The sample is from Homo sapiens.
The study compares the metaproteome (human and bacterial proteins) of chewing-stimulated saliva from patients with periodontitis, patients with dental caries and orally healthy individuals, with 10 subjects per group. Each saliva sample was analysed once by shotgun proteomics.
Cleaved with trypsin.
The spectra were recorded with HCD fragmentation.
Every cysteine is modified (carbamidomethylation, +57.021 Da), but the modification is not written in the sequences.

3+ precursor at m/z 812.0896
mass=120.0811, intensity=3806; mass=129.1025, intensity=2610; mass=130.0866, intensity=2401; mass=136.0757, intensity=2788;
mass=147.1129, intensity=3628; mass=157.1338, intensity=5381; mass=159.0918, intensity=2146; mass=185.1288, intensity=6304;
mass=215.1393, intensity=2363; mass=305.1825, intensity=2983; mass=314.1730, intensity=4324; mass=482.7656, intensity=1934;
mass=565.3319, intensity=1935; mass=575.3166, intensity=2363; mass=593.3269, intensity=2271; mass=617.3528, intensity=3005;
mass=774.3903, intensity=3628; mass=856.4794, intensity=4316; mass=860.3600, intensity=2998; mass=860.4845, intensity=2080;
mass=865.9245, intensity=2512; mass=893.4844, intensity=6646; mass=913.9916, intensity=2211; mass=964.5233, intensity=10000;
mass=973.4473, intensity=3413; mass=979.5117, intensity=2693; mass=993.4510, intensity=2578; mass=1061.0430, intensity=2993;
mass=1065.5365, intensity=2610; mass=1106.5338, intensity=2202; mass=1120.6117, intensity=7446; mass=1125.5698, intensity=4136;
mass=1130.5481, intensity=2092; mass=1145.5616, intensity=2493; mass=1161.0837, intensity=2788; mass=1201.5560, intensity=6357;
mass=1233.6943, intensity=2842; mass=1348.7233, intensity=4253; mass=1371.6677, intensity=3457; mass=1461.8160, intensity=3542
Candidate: IAEYMN[Deamidated]HLIDIGVAGFRIDASK
Match confidence: 50%
Other candidates: IAEYMN[Deamidated]HLIDIGVAGFRLDASK (50%)
Precursor neutral mass: 2433.247 Da
Peaks accounted for (best match):
mass=120.0811, intensity=3806, ion=Imm-F; mass=129.1025, intensity=2610, ion=y1-H2O; mass=130.0866, intensity=2401, ion=y1-NH3; mass=136.0757, intensity=2788, ion=Imm-Y;
mass=147.1129, intensity=3628, ion=y1; mass=157.1338, intensity=5381, ion=a2; mass=159.0918, intensity=2146, ion=n/a; mass=185.1288, intensity=6304, ion=b2;
mass=215.1393, intensity=2363, ion=n/a; mass=305.1825, intensity=2983, ion=y3; mass=314.1730, intensity=4324, ion=b3; mass=482.7656, intensity=1934, ion=y9²⁺;
mass=565.3319, intensity=1935, ion=n/a; mass=575.3166, intensity=2363, ion=n/a; mass=593.3269, intensity=2271, ion=n/a; mass=617.3528, intensity=3005, ion=y12²⁺;
mass=774.3903, intensity=3628, ion=y21³⁺; mass=856.4794, intensity=4316, ion=y16²⁺; mass=860.3600, intensity=2998, ion=b7; mass=860.4845, intensity=2080, ion=n/a;
mass=865.9245, intensity=2512, ion=n/a; mass=893.4844, intensity=6646, ion=y8; mass=913.9916, intensity=2211, ion=y17²⁺; mass=964.5233, intensity=10000, ion=y9;
mass=973.4473, intensity=3413, ion=b8; mass=979.5117, intensity=2693, ion=y18²⁺; mass=993.4510, intensity=2578, ion=n/a; mass=1061.0430, intensity=2993, ion=y19²⁺;
mass=1065.5365, intensity=2610, ion=b19²⁺; mass=1106.5338, intensity=2202, ion=n/a; mass=1120.6117, intensity=7446, ion=y11; mass=1125.5698, intensity=4136, ion=y20²⁺;
mass=1130.5481, intensity=2092, ion=n/a; mass=1145.5616, intensity=2493, ion=n/a; mass=1161.0837, intensity=2788, ion=y21²⁺; mass=1201.5560, intensity=6357, ion=b10;
mass=1233.6943, intensity=2842, ion=y12; mass=1348.7233, intensity=4253, ion=y13; mass=1371.6677, intensity=3457, ion=b12; mass=1461.8160, intensity=3542, ion=y14